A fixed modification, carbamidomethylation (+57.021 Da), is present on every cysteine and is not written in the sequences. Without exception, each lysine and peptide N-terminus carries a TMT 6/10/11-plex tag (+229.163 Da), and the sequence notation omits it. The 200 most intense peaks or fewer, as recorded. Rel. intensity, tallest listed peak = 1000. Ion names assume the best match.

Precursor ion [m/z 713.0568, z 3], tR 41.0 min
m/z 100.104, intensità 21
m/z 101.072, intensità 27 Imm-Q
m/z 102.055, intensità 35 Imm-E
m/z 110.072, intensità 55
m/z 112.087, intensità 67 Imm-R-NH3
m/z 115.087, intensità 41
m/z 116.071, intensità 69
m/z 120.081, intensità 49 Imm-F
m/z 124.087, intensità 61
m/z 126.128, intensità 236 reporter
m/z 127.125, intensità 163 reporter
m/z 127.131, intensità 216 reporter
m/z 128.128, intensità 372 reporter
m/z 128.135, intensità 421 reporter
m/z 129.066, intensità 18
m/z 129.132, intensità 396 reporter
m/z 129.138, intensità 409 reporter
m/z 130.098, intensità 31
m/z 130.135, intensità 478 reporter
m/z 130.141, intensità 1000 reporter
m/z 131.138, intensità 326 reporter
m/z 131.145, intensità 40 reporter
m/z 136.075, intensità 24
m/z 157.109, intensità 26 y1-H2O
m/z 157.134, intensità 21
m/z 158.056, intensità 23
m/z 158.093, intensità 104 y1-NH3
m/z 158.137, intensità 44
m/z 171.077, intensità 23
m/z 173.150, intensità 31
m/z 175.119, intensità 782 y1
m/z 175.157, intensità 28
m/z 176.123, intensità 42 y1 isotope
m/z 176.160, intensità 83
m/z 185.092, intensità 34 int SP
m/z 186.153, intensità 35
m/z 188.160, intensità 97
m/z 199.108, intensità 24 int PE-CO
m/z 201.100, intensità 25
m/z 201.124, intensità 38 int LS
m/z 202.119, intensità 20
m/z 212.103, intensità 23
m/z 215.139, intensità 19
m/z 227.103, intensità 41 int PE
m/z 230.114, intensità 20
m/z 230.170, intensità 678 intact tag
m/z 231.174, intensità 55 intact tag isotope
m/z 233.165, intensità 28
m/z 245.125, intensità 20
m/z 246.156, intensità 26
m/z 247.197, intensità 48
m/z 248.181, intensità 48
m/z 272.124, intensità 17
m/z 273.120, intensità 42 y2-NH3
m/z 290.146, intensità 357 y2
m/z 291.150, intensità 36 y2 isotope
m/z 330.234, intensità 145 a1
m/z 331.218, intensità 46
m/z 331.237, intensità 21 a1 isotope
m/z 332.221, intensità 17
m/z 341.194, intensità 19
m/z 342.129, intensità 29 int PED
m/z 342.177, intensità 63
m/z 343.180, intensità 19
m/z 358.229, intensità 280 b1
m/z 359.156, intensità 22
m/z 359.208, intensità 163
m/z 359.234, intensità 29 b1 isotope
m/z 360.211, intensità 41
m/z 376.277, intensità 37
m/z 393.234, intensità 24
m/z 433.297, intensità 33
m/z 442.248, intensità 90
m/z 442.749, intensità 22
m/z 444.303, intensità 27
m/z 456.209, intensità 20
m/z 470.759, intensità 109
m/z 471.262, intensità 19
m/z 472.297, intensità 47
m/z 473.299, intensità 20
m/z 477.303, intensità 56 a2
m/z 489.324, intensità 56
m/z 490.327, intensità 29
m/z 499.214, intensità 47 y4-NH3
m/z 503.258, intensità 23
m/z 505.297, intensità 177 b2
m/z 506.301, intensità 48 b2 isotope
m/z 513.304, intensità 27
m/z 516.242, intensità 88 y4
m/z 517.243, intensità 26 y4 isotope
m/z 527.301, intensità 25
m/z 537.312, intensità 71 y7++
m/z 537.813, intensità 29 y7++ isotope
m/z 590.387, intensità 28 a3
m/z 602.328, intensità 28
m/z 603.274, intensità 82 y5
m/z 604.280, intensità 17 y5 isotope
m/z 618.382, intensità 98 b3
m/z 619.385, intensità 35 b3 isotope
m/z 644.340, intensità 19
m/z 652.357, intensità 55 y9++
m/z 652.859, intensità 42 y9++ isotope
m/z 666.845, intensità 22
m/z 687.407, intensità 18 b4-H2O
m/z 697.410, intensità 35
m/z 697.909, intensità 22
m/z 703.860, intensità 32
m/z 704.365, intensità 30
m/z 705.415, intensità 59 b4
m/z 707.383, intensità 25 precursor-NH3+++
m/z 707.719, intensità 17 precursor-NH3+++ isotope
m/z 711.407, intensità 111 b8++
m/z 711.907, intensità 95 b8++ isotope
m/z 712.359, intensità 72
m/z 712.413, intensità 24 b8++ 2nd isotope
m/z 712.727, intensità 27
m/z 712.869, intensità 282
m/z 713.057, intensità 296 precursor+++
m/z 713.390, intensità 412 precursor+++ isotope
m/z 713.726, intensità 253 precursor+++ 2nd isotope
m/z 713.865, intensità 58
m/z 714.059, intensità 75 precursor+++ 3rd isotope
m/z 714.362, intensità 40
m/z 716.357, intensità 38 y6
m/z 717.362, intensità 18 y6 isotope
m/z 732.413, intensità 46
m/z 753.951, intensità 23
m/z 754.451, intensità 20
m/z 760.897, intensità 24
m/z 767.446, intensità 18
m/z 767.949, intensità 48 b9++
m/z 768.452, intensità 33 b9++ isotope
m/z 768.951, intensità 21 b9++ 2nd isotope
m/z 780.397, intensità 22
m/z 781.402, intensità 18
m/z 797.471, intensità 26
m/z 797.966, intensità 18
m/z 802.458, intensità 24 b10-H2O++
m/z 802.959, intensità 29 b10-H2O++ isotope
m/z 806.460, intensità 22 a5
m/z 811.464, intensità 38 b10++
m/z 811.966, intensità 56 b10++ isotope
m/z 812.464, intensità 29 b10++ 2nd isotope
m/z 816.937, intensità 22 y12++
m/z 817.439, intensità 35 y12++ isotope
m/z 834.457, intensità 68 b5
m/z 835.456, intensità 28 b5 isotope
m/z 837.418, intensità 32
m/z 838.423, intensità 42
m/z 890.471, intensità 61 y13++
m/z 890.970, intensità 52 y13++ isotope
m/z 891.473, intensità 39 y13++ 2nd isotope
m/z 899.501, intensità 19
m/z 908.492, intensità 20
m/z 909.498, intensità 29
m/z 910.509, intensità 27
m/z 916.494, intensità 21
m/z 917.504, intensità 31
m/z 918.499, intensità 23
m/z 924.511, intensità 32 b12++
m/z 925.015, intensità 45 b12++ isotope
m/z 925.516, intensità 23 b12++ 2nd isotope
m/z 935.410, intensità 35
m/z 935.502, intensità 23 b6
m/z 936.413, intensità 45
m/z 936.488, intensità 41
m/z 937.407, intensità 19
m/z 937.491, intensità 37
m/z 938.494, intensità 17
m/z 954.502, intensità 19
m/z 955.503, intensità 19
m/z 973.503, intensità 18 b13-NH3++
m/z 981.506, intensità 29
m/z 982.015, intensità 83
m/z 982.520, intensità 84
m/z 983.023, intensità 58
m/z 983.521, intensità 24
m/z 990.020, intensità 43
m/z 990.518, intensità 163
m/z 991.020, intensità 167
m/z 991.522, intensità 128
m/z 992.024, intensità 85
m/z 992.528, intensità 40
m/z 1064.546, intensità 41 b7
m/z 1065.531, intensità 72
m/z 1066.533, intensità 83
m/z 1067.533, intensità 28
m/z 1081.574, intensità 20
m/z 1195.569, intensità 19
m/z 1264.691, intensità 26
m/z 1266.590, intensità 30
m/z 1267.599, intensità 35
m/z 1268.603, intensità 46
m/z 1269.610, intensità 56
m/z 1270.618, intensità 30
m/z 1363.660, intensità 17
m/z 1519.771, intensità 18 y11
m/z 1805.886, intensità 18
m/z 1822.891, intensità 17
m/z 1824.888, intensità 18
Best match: QFLSETEKLSPEDR - 99%
Share of listed intensity explained: 68% | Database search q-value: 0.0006 | Organism: Mus musculus | Measured neutral mass: 2136.149 Da | Residues the ladder does not order: P11-E12

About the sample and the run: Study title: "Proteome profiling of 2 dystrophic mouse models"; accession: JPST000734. The sample material stems from Mus musculus. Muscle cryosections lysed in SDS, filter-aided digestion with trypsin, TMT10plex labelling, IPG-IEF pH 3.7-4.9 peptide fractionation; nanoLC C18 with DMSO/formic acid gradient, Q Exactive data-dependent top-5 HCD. Digest: trypsin. MS instrument: Q Exactive | fragmentation: HCD.